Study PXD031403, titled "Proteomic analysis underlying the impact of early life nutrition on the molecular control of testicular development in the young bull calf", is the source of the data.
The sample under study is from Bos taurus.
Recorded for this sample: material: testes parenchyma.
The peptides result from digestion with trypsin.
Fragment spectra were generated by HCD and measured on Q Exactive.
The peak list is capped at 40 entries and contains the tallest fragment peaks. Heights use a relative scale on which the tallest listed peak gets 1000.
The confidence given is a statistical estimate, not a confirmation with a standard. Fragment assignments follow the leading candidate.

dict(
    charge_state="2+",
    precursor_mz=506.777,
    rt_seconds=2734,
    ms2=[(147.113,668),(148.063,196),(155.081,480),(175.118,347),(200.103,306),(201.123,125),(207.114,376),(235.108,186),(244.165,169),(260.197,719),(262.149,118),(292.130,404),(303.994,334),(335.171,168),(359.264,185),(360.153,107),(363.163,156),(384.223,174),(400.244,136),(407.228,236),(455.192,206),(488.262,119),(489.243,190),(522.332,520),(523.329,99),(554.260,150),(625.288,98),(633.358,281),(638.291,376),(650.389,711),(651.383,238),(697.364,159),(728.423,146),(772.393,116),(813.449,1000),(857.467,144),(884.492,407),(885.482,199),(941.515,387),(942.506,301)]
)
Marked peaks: 813.449 -> y6; 260.197 -> y2; 650.389 -> y5; 147.113 -> y1; 522.332 -> y4; 884.492 -> y7; 292.130 -> internal YQ; 941.515 -> y8; 207.114 -> internal AY-CO; 200.103 -> b3; 633.358 -> y5-NH3; 407.228 -> y6++; 455.192 -> internal YQY; 235.108 -> internal AY; 359.264 -> y3; 335.171 -> a4; 363.163 -> b4; 554.260 -> internal YQYV
Interpretation: AGAYQYVIK - 99%
Mods: none | Formula: C48H73N11O13 | Explained intensity: 62% | Bonds covered: 8 of 8 | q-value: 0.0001 | Source protein: Nucleoporin 210 (NUP210, F1MPW7) | Protein's organism: Bos taurus | Order taken from the database: none